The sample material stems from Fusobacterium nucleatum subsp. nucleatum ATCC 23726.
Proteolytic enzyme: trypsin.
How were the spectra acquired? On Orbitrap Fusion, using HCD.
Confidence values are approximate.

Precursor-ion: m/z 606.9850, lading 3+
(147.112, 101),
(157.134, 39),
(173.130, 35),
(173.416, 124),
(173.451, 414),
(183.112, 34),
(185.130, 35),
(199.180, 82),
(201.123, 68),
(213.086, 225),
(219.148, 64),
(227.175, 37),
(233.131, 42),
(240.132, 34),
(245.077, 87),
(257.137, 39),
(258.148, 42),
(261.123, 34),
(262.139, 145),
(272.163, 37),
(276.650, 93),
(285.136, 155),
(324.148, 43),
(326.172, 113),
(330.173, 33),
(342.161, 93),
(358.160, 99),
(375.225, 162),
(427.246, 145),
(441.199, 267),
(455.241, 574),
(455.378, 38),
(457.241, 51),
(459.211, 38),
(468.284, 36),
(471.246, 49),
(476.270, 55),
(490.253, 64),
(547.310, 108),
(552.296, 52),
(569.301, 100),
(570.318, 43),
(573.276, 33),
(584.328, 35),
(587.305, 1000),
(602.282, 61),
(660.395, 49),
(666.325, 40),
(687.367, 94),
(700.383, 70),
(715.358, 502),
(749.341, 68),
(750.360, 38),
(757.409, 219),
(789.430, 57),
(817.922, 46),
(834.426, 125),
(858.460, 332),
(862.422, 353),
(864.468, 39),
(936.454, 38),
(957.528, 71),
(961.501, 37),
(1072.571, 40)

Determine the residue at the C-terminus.
K, lysine.

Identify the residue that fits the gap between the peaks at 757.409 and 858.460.
Spacing 101.051 -> threonine (T), residue mass 101.048.

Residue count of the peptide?
Its length is 16 residues.

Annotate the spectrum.
y1 +K 147.112, y2 +D 262.139, y3 +I 375.225, y4 +D 490.253, y5 +P 587.305, y6 +I 700.383, y7 +G 757.409, y8 +T 858.460, y9 +V 957.528, b2 +HF 285.136, b3 +G 342.161, b4 +I 455.241, b5 +P 552.296, b5++ 276.650, b6 +Y 715.358, b7 +F 862.422, b8 +V 961.501, y5-H2O 569.301, b3-H2O 324.148, a2 257.137, a4 427.246, a6 687.367, a7 834.426, int VT-CO 173.130, int VT-H2O 183.112, int VT 201.123, int PD 213.086, int PY-CO 233.131, int VTG 258.148, int PY 261.123, int TGI 272.163, int IPD 326.172, int PDID 441.199

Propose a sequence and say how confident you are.
HFGIPYFVTGIPDIDK (prob. 99%)

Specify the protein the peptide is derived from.
S-methyl-5-thioribose-1-phosphate isomerase (mtnA, D5RDB1), residues 264 to 279.

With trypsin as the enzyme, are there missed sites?
None present.

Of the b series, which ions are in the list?
b2, b3, b4, b5, b6, b7 and b8.